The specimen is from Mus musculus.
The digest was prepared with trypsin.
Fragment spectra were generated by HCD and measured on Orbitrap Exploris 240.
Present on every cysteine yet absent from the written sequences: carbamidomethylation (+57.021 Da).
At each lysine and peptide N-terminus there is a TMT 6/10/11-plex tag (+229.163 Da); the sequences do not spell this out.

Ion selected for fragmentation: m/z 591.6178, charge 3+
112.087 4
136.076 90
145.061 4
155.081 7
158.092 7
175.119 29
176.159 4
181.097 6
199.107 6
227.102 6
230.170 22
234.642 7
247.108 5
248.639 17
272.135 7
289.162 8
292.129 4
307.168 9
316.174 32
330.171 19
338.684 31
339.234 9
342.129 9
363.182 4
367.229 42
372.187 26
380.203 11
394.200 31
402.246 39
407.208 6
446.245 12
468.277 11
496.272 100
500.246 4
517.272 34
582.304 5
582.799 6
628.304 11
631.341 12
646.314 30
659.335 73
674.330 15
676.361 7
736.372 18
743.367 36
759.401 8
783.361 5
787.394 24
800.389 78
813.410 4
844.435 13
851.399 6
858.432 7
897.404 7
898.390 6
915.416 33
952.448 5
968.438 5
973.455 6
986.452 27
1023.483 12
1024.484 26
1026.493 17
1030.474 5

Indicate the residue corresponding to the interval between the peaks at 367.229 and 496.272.
The two peaks differ by 129.043; this matches glutamate (E), residue mass 129.043.

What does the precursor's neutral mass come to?
M = (m/z − 1.00728) × 3 = 1771.832 Da.

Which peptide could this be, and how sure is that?
#1 HEYQAN(deam)GPEDLNR [almost certain, 99%]

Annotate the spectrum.
496.27 is b2, 136.08 is Y immonium, 800.39 is y7, 659.34 is b3, 367.23 is b1, 402.25 is y3, 743.37 is y6, 517.27 is y4, 915.42 is y8, 394.20 is b4++, 646.31 is y5, 175.12 is y1, 986.45 is y9, 372.19 is y6++, 787.39 is b4, 230.17 is whole tag, 330.17 is b3++, 248.64 is b2++, 631.34 is a3, 628.30 is y5-H2O, 468.28 is a2, 342.13 is int PED, 339.23 is a1, 759.40 is a4, 289.16 is y2, 158.09 is y1-NH3, 272.14 is y2-NH3, 897.40 is y8-H2O, 155.08 is int GP, 858.43 is b5, 227.10 is int PE, 199.11 is int PE-CO, 973.46 is b6, 898.39 is y8-NH3, 783.36 is y7-NH3, 968.44 is y9-H2O, 1030.47 is b7, 500.25 is y4-NH3, 292.13 is int YQ, 363.18 is y6-H2O++, 112.09 is R-NH3 immonium

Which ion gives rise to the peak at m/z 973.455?
The identity of the m/z 973.455 peak is b6: the first 6 residues (HEYQAN), charge 1+.

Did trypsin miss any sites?
None present.

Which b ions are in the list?
b1, b2, b3, b4, b5, b6 and b7.

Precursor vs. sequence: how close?
Calculated m/z: 591.6182; error: -0.7 ppm.